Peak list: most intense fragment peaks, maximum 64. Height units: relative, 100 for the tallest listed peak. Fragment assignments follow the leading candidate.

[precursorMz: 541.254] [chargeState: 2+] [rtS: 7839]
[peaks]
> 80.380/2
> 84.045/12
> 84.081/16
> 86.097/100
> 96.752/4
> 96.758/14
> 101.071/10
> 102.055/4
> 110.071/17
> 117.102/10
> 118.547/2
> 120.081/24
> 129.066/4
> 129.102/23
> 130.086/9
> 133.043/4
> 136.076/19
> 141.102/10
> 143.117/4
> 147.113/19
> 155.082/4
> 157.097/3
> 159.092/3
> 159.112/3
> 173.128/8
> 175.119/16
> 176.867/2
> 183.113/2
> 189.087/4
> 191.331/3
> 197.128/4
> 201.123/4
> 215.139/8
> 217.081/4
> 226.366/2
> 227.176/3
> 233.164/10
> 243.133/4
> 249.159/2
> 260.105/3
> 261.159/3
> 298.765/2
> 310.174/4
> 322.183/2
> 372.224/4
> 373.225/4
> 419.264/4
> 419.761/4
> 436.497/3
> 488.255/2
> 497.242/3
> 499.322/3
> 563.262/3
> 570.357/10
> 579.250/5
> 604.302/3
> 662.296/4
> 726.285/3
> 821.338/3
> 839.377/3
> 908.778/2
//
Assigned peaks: 175.12 (y1 +R) | 579.25 (y5) | 726.29 (y6 +M(ox)) | 839.38 (y7 +L) | 243.13 (b2 +EL) | 604.30 (b5 +LM(ox)T) | 662.30 (y6-64) | 102.06 (a1) | 215.14 (a2) | 84.05 (immonium E-18) | 86.10 (immonium L/I)
Top candidate: ELLM(ox)TMGDR (confident)
Mods: oxidation on M4
Elemental formula: C43H76N12O16S2
Matched intensity: 34%
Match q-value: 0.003
Protein match: EF-hand domain-containing protein (TRIADDRAFT_38442, B3SB79)
Stretches of unproven order: E1-L2, M6-D8

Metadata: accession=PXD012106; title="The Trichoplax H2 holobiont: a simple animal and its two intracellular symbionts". The biological material was derived from Trichoplax sp. H2. Experimental condition: material: whole animals. Protease for the digest: trypsin. Fragmentation: HCD; instrument: Q Exactive.